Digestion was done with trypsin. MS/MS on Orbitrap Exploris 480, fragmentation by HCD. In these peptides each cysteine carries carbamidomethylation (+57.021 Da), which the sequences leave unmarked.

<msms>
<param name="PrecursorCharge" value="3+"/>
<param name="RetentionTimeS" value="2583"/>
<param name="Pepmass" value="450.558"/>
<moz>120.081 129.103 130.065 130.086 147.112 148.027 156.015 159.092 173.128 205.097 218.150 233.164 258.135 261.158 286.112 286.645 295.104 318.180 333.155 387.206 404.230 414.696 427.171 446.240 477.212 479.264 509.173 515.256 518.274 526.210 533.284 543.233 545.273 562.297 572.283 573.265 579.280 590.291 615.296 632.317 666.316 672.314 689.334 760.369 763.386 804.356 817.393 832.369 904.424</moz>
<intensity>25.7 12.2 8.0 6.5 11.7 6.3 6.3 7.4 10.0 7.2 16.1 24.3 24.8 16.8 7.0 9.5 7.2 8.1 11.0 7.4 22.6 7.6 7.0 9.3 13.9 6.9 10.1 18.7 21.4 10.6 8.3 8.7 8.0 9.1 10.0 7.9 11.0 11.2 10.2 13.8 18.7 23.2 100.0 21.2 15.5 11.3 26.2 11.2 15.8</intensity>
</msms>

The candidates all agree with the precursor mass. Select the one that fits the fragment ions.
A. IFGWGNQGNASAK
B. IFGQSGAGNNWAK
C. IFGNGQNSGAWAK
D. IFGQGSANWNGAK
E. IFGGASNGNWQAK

B = IFGQSGAGNNWAK. In terms of matched b and y ions, the counts are 4 for A, 13 for B, 5 for C, 9 for D and 7 for E.

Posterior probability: 99%
Interpreted peaks: y1 at 147.112, y2 at 218.150, y3 at 404.230, y4 at 518.274, y5 at 632.317, y6 at 689.334, y7 at 760.369, y8 at 817.393, y9 at 904.424, b2 at 261.158, b3 at 318.180, b4 at 446.240, b6 at 590.291, y1-H2O at 129.103, y1-NH3 at 130.086, y3-NH3 at 387.206, y5-NH3 at 615.296, y6-NH3 at 672.314, b5-H2O at 515.256, b6-H2O at 572.283, b6-NH3 at 573.265, a2 at 233.164, a6 at 562.297, internal FG at 205.097, internal GNN at 286.112, internal FGQ at 333.155, immonium F at 120.081, immonium W at 159.092